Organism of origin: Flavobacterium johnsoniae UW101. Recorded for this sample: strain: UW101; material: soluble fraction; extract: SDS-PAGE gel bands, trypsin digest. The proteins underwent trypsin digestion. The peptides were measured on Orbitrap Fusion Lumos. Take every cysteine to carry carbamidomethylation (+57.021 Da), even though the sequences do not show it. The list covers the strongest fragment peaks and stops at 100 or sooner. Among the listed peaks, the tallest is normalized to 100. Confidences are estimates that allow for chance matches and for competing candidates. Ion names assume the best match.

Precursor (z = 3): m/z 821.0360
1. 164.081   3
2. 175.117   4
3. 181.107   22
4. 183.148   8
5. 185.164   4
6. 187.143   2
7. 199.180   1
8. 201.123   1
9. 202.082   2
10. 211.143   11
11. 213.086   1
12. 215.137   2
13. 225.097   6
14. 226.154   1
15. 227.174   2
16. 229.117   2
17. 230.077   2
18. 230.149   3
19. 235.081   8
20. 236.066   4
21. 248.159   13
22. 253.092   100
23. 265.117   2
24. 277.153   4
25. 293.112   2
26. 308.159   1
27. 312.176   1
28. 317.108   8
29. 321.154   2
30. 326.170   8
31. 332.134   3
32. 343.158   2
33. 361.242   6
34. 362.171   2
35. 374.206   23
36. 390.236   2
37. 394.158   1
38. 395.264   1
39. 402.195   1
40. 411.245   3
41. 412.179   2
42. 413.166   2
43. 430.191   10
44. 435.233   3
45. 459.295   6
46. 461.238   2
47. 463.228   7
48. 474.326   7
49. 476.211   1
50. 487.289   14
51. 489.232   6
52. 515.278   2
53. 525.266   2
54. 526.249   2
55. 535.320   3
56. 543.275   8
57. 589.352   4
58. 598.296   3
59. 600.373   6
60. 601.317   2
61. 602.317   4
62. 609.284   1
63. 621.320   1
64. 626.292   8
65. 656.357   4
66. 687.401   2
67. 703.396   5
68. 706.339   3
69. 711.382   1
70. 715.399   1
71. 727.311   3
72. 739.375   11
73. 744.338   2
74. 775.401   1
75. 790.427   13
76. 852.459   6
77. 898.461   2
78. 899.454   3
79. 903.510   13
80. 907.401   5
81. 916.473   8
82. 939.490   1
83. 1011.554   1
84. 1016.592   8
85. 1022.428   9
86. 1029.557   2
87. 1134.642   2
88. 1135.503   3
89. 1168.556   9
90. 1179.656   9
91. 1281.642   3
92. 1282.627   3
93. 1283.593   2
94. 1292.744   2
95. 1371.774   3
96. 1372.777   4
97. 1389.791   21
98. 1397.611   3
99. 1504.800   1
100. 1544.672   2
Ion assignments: 175.117 is y1 +R, 312.176 is y2 +H, 411.245 is y3 +V, 744.338 is y5 +W[Dioxidation]D, 907.401 is y6 +Y, 1022.428 is y7 +D, 1135.503 is y8 +I, 1397.611 is y10 +DF, 1544.672 is y11 +F, 727.311 is y5-17, 185.164 is a2
Interpretation: LVNSM[Oxidation]QEVFDFIDYW[Dioxidation]DVHR (uncertain)
Precursor neutral mass: 2460.086 Da